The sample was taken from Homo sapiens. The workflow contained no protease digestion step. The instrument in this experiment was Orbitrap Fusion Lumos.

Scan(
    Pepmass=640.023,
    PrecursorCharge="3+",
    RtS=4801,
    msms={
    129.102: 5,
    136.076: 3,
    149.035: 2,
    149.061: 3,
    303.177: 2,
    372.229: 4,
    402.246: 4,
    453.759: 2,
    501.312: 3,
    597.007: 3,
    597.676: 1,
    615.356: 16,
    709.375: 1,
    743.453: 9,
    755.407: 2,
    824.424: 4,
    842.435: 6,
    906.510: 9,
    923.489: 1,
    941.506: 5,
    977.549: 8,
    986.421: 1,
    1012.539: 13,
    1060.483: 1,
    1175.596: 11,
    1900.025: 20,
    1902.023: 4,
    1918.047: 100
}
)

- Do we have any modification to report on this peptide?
  The answer is no.

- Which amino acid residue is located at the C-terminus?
  Arginine (R)

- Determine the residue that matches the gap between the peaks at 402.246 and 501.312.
  Measured gap 99.066 versus residue mass 99.068: a match to valine (V).

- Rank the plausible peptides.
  {"EERNLLSVAYKNVVGAR": "99%"}

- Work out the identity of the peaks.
  imm Y at 136.076 | y3 at 303.177 | y7²⁺ at 372.229 | y4 at 402.246 | y8²⁺ at 453.759 | y5 at 501.312 | y16³⁺ at 597.007 | y6 at 615.356 | b12²⁺ at 709.375 | y7 at 743.453 | b6 at 755.407 | b7-H2O at 824.424 | b7 at 842.435 | y8 at 906.510 | b8-H2O at 923.489 | b8 at 941.506 | y9 at 977.549 | b9 at 1012.539 | b10 at 1175.596 | precursor at 1918.047